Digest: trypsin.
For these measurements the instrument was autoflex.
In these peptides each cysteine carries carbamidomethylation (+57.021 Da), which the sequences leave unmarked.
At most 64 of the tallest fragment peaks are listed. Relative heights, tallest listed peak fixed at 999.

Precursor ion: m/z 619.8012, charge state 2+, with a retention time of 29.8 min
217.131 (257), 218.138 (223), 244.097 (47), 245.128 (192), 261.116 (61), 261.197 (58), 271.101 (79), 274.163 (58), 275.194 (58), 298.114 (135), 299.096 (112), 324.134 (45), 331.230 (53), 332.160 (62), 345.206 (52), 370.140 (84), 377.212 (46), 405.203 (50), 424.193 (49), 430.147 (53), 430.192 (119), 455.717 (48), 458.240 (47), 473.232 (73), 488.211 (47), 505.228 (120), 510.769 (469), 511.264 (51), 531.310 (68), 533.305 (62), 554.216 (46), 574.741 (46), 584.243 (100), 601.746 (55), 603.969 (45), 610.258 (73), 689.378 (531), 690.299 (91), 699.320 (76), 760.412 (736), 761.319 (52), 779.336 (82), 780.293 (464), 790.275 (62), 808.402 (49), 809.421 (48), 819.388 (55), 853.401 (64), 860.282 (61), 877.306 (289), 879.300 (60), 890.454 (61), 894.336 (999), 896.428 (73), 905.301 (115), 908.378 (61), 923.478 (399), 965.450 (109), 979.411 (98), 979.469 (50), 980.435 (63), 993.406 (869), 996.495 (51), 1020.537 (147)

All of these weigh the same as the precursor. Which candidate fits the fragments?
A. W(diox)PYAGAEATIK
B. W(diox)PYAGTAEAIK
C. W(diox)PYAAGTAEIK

B fits best. Ion matches (b and y): 6 for A, 10 for B and 7 for C.

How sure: 90%
Explained peaks:
331.230  y3
531.310  y5
689.378  y7
760.412  y8
923.478  y9
1020.537  y10
510.769  y10 2+
779.336  b7
908.378  b8
979.411  b9
298.114  b2-H2O
761.319  b7-H2O
332.160  int PYA